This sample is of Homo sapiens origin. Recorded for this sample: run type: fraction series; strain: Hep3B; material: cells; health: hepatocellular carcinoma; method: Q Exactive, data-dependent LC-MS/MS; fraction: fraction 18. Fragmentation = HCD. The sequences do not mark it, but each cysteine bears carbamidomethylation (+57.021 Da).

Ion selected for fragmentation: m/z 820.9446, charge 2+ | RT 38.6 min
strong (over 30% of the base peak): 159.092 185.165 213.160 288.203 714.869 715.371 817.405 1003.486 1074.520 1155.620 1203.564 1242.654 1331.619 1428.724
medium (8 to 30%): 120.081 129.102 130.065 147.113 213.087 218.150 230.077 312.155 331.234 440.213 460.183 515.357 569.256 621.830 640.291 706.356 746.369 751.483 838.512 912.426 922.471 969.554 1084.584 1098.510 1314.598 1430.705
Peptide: VIWSADMSHVALLAK - secure, 99%
PTMs: none; Monoisotopic mass: 1639.8756 Da; Backbone bonds with an ion: 11 of 14; Source protein: Coatomer subunit alpha (COPA, P53621); Protein positions: 494-508
Interpreted peaks:
y1-H2O 129.102
y1 147.113
W immonium 159.092
a2 185.165
b2 213.160
y2 218.150
y3 331.234
int WSAD 460.183
y5 515.357
y12(2+) 621.830
y13-NH3(2+) 706.356
y13(2+) 714.869
y13(2+) isotope 715.371
y7 751.483
y8 838.512
y9 969.554
y10 1084.584
y11 1155.620
y12 1242.654
y13 1428.724